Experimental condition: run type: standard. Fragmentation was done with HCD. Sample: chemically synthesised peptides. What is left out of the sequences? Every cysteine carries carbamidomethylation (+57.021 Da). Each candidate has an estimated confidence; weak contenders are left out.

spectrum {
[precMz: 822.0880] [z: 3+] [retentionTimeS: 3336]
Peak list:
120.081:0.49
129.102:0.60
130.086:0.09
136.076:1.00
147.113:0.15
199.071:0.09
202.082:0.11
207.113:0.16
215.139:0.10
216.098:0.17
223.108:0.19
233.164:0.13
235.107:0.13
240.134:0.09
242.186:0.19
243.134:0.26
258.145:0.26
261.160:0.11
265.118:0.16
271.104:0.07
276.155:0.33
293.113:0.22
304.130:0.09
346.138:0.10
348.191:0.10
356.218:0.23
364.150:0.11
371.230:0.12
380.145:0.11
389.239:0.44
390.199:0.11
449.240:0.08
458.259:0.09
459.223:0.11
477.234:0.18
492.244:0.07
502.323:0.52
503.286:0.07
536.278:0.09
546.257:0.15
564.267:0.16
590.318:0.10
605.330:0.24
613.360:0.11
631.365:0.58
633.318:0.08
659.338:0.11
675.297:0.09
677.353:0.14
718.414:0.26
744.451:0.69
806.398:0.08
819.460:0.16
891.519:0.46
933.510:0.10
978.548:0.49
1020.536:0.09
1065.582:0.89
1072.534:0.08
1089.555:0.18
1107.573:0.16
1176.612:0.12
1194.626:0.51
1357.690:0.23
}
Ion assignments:
* 120.081 = F immonium
* 129.102 = y1-H2O+
* 130.086 = y1-NH3+
* 136.076 = Y immonium
* 147.113 = y1+
* 202.082 = internal-NS
* 207.113 = internal-SF-CO
* 215.139 = internal-LT
* 216.098 = internal-TN
* 233.164 = internal-FL-CO
* 235.107 = internal-SF
* 242.186 = b2+
* 243.134 = internal-LE
* 258.145 = y2-H2O+
* 261.160 = internal-FL
* 265.118 = internal-YE-CO
* 276.155 = y2+
* 293.113 = internal-YE
* 346.138 = internal-ESF-H2O
* 348.191 = internal-SFL
* 356.218 = internal-LEL
* 364.150 = internal-ESF
* 371.230 = b3+
* 380.145 = internal-SYE
* 389.239 = y3+
* 449.240 = internal-SFLT
* 458.259 = b4+
* 477.234 = internal-ESFL
* 492.244 = internal-KESF
* 502.323 = y4+
* 503.286 = internal-FLEL
* 605.330 = b5+
* 613.360 = y5-H2O+
* 631.365 = y5+
* 718.414 = b6+
* 744.451 = y6+
* 819.460 = b7+
* 891.519 = y7+
* 933.510 = b8+
* 978.548 = y8+
* 1020.536 = b9+
* 1065.582 = y9+
* 1089.555 = b10-H2O+
* 1107.573 = b10+
* 1176.612 = y10-H2O+
* 1194.626 = y10+
* 1357.690 = y11+
Match: LKESFLTNSSYESSFLELLEK
Certainty: 0.99
PTMs: none
Molecular formula: C112H174N24O38
Error: +0.0 ppm
Explained intensity: 87%
Cleavages seen: 19 of 20
Neutral mass: 2463.242 Da